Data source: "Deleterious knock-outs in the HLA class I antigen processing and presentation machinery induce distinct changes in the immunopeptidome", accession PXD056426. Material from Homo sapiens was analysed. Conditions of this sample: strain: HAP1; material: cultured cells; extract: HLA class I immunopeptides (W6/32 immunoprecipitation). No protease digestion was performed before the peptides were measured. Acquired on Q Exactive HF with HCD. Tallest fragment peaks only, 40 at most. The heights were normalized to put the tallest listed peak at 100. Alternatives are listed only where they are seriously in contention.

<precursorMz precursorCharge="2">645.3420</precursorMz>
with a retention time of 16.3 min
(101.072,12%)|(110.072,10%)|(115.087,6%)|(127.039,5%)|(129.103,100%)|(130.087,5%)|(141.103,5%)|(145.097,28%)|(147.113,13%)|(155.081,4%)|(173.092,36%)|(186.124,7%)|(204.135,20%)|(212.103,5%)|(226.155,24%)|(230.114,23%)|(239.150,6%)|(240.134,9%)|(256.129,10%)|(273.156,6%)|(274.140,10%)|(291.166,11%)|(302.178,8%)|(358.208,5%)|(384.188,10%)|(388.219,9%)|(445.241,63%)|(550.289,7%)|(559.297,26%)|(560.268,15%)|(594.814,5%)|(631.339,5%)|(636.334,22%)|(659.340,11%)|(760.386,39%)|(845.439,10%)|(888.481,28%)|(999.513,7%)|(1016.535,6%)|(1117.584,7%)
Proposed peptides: {"TATQKTVDGPSGK": "99%"}
Mods: none | Chemical formula: C53H92N16O21 | Calculated monoisotopic mass: 1288.6623 Da | Explained intensity: 89% | Cleavages seen: 12 of 12 | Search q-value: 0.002 | Species: Homo sapiens
Fragment ions:
(101.072,12%) = imm Q|(110.072,10%) = unknown|(115.087,6%) = unknown|(127.039,5%) = unknown|(129.103,100%) = y1-18|(130.087,5%) = y1-17|(141.103,5%) = unknown|(145.097,28%) = a2|(147.113,13%) = y1|(155.081,4%) = b2-18|(173.092,36%) = b2|(186.124,7%) = y2-18|(204.135,20%) = y2|(212.103,5%) = internal TQ-18|(226.155,24%) = unknown|(230.114,23%) = internal TQ|(239.150,6%) = unknown|(240.134,9%) = unknown|(256.129,10%) = b3-18|(273.156,6%) = y3-18|(274.140,10%) = b3|(291.166,11%) = y3|(302.178,8%) = unknown|(358.208,5%) = internal TQK|(384.188,10%) = b4-18|(388.219,9%) = y4|(445.241,63%) = y5|(550.289,7%) = y11-18(2+)|(559.297,26%) = y11(2+)|(560.268,15%) = y6|(594.814,5%) = y12(2+)|(631.339,5%) = b6|(636.334,22%) = precursor-18(2+)|(659.340,11%) = y7|(760.386,39%) = y8|(845.439,10%) = b8|(888.481,28%) = y9|(999.513,7%) = b10|(1016.535,6%) = y10|(1117.584,7%) = y11